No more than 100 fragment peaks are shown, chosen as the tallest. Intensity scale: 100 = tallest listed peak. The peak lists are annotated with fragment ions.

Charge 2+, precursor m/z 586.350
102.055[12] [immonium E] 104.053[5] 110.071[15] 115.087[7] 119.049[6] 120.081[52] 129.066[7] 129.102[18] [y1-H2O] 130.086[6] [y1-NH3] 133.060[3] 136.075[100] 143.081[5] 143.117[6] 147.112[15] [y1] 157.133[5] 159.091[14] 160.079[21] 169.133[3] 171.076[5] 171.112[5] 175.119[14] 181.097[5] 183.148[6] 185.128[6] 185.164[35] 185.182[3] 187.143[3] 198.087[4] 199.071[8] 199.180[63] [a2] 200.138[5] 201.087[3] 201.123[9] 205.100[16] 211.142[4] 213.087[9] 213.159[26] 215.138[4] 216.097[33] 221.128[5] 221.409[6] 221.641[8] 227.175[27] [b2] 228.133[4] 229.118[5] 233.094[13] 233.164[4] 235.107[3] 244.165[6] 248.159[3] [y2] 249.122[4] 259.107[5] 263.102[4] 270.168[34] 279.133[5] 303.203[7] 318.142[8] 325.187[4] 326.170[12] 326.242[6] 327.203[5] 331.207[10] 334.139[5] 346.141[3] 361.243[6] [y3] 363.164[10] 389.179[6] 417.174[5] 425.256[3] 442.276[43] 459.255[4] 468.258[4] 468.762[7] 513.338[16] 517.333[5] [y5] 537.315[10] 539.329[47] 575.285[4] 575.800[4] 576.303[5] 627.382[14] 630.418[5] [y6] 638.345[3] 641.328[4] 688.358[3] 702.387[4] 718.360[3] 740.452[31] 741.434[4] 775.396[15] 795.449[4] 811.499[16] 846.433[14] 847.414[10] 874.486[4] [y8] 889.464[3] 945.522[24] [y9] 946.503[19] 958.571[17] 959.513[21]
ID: IIAEDLGVITK (fairly confident, 90%)
PTMs: none | Calculated monoisotopic mass: 1170.6860 Da | Matched intensity: 16% | Bonds covered: 7 of 10 | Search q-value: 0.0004
Probably mixed in: VILASLEDGVR, 2+, precursor 586.34. Ions: 175.12 y1, 213.16 b2, 326.24 b3, 331.21 y3, 688.36 y6, 775.40 y7, 846.43 y8, 959.51 y9

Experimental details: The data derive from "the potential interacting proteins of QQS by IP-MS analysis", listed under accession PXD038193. The sample was sourced from Arabidopsis thaliana. Experimental condition: material: anthers; time: flower stage 12-15; genotype: wild type; extract: anti-FLAG immunoprecipitation. enzyme=trypsin. Spectra were acquired by HCD fragmentation; the instrument was LTQ.